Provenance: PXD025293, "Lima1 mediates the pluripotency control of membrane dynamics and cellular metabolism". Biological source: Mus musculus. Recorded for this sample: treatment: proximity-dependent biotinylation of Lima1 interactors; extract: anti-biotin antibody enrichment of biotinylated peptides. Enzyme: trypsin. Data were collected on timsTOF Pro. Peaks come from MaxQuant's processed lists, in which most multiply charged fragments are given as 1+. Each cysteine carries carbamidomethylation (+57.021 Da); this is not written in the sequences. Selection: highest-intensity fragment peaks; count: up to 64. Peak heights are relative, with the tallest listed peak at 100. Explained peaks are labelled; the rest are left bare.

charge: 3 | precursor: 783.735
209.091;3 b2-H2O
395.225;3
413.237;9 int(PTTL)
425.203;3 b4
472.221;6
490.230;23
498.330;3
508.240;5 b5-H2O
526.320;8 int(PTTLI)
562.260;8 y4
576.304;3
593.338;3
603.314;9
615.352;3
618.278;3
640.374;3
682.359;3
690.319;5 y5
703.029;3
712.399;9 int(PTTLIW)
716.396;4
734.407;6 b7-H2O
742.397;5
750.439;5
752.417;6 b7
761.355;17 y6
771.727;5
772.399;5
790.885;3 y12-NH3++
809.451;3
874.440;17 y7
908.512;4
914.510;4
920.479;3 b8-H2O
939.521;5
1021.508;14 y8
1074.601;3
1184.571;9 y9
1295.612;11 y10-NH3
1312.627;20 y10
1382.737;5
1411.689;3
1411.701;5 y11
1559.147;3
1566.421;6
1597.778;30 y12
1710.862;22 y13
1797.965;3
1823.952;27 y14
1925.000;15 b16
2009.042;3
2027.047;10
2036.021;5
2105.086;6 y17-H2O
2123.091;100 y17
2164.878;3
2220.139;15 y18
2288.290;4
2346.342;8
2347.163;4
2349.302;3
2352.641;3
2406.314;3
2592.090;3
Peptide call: EPPTTLIWVQYFLAQHYDK, probability 0.99
Modifications: none | Molecular formula: C113H161N25O30 | Explained intensity: 68% | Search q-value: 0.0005 | Source protein: N-alpha-acetyltransferase 16, NatA auxiliary subunit (Naa16, Q9DBB4) | Residues: 368-386 | Order taken from the database: P3-T4, Y17-K19